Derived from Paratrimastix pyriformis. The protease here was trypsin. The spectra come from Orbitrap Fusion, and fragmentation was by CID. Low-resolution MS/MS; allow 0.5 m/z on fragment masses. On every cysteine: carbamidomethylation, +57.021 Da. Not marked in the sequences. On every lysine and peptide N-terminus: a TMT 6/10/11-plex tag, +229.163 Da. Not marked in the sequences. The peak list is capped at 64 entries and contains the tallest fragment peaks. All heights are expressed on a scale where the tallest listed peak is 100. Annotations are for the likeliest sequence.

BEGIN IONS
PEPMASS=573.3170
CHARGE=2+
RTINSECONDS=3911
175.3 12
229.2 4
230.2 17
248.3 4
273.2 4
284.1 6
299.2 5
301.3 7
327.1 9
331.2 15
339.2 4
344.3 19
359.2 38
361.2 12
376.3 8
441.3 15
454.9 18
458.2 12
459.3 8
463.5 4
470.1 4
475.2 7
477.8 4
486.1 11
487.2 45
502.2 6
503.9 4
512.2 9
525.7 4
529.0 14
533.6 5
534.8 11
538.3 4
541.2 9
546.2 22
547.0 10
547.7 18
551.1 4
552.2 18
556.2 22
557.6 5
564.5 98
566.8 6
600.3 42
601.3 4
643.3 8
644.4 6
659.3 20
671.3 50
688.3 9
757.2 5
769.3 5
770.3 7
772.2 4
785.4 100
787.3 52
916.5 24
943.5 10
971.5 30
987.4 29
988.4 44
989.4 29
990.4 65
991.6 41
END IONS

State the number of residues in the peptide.
The peptide has 7 residues.

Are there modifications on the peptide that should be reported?
No modification to report.

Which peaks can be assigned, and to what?
a1 331.2
b1 359.2
y2 361.2
y3-17 458.2
b2-17 470.1
y3 475.2
b2 487.2
y4 546.2
prec-18^2+ 564.5
b3 600.3
b3 13C 601.3
a4 643.3
y5 659.3
b4 671.3
y6-18 769.3
y6-17 770.3
b5 785.4
y6 787.3
b6 971.5

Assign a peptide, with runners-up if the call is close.
EQIANWR (near certain)

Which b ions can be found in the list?
b1, b2, b3, b4, b5 and b6.

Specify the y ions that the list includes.
y2, y3, y4, y5 and y6.

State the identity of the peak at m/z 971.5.
What appears at m/z 971.5 is b6, namely the first 6 residues (EQIANW), charge 1+.